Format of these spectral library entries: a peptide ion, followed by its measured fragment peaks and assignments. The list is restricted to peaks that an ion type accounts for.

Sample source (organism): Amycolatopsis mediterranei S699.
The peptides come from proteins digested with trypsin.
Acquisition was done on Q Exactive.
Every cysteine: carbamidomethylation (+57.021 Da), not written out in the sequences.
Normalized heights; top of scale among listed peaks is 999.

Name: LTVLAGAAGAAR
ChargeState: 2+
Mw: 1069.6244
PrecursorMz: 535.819
moz: [644.346,573.309,86.097,757.428,296.196,197.128,856.497,215.138,175.118,187.143,185.164,314.207,445.250,374.213,516.293,213.159,201.122,173.127,185.128,385.242,158.092]
rel_int: [999,892,782,586,564,316,277,276,230,165,148,139,135,105,101,93,91,68,53,46,44]
ion: ["y8","y7","imm(L/I)","y9","b3-H2O","b2-H2O","y10","b2","y1","a2","int(VL-CO)","b3","y5","y4","y6","int(VL)","int(TV)","int(TV-CO)","int(LA)","int(TVLA)","y1-NH3"]
P(correct): 0.99

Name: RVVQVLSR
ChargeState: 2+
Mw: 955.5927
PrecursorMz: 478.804
moz: [470.290,86.097,72.081,175.119,469.799,800.500,582.372,701.428,695.458,245.124,158.093,483.304,157.108,782.482,112.087,602.362,84.045,754.493,242.156,101.071,554.378,667.460,358.208]
rel_int: [999,563,465,448,241,227,212,161,139,127,126,124,118,118,91,78,74,69,40,40,38,36,34]
ion: ["precursor-NH3++","imm(L/I)","imm(V)","y1","precursor-H2O++","y7","b5","y6","b6","y2-NH3","y1-NH3","b4","y1-H2O","b7","imm(R-NH3)","y5","imm(Q-NH3)","a7","b4++","imm(Q)","a5","a6","y3-NH3"]
P(correct): 0.99